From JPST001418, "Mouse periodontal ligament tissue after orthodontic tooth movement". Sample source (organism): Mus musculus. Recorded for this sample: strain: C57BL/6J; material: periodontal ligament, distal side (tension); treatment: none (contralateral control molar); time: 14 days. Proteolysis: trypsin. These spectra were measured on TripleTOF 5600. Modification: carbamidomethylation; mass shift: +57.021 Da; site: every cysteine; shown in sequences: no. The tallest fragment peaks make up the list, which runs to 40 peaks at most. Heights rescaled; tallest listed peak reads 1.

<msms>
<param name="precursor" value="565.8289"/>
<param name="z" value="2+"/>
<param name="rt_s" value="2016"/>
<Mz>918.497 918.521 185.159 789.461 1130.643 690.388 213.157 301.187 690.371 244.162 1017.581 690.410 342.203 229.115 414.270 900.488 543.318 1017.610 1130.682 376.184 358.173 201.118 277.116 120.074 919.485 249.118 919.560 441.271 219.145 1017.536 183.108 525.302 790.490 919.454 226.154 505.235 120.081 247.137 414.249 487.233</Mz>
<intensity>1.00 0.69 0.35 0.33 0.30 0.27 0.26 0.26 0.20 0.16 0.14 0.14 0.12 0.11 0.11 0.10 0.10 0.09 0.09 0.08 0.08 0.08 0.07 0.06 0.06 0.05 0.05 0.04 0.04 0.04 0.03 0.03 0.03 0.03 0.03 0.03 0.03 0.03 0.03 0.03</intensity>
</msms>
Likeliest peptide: IVEVFEIGPK
ID confidence: very strong, 99%
Modifications: none | Formula: C54H87N11O15 | Monoisotopic mass: 1129.6383 Da | Explained intensity: 58% | Bonds covered: 8 of 9 | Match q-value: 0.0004 | Species: Mus musculus | Measured neutral mass: 1129.643 Da | Stretches of unproven order: P9-K10
Ions assigned: F immonium at 120.081; b2+ at 213.157; y2-H2O+ at 226.154; y2+ at 244.162; y3+ at 301.187; b3+ at 342.203; internal EVF at 376.184; y4+ at 414.270; b4+ at 441.271; y5-H2O+ at 525.302; y5+ at 543.318; y6+ at 690.388; y7+ at 789.461; y8-H2O+ at 900.488; y8+ at 918.497; y9+ at 1017.581; precursor+ at 1130.643